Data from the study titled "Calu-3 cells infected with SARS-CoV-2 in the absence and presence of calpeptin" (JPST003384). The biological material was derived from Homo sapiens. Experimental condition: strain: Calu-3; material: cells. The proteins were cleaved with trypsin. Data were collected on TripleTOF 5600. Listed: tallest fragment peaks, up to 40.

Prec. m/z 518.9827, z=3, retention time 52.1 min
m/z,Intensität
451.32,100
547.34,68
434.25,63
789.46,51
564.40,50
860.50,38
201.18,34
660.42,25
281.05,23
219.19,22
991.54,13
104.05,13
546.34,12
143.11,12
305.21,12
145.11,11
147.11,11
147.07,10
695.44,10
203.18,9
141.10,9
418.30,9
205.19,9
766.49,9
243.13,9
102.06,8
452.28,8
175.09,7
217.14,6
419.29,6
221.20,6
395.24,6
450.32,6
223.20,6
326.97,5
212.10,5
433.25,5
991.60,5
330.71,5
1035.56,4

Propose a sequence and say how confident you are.
[iTRAQ8plex]-EIIEAMLK[iTRAQ8plex]
How sure: 0.99

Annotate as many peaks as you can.
102.06 immonium E; 104.05 immonium M; 243.13 internal IE; 305.21 intact tag; 434.25 b(1); 451.32 y(1); 547.34 b(2); 564.40 y(2); 660.42 b(3); 695.44 y(3); 766.49 y(4); 789.46 b(4); 860.50 b(5); 991.54 b(6); 991.60 y(6)-NH3